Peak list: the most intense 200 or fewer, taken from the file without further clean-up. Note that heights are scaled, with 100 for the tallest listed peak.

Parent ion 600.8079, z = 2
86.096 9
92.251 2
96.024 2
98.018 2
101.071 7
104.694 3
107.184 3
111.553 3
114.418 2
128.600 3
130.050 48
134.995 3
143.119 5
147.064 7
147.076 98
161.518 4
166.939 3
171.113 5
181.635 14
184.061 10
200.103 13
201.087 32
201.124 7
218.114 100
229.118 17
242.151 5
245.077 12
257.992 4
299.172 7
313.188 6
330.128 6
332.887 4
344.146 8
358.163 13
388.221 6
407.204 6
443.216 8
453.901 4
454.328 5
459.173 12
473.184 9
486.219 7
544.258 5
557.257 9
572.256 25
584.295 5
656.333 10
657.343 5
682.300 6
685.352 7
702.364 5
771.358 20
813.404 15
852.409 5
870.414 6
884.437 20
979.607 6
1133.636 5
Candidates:
- IDVDELQAVAQ | firm
Modified residues: none; Theoretical neutral mass: 1199.6034 Da; Error: -1.8 ppm; Cleavages seen: 8 of 10; From protein: Thioredoxin H5 (TRX5, Q39241); Location: 64-74; Protein's organism: Arabidopsis thaliana; Cleavage: one end was not made by the enzyme; Order taken from the database: I1-D2, V3-D4
Peak labels: 218.114 (y2) | 147.076 (y1) | 130.050 (y1-NH3) | 201.087 (y2-NH3) | 572.256 (b5) | 884.437 (b8) | 229.118 (b2) | 813.404 (b7) | 358.163 (int(DEL)) | 200.103 (y2-H2O) | 459.173 (int(DVDE)) | 245.077 (int(DE)) | 86.096 (immonium L/I) | 344.146 (int(VDE)) | 443.216 (b4) | 685.352 (b6) | 486.219 (int(DELQ)) | 101.071 (immonium Q) | 201.124 (a2) | 299.172 (y3-H2O) | 313.188 (int(LQA)) | 330.128 (int(DVD)) | 388.221 (y4) | 171.113 (int(AV)) | 242.151 (int(LQ)) | 143.119 (int(AV-CO)) | 657.343 (a6) | 544.258 (a5)

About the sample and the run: The biological source of the sample is Arabidopsis thaliana. Conditions of this sample: genotype: DCS1 overexpression (YFP tag); treatment: immunoprecipitation bait DCS1 (YFP tag). Proteins were cut into peptides with trypsin. How were the spectra acquired? On Orbitrap Fusion, using HCD.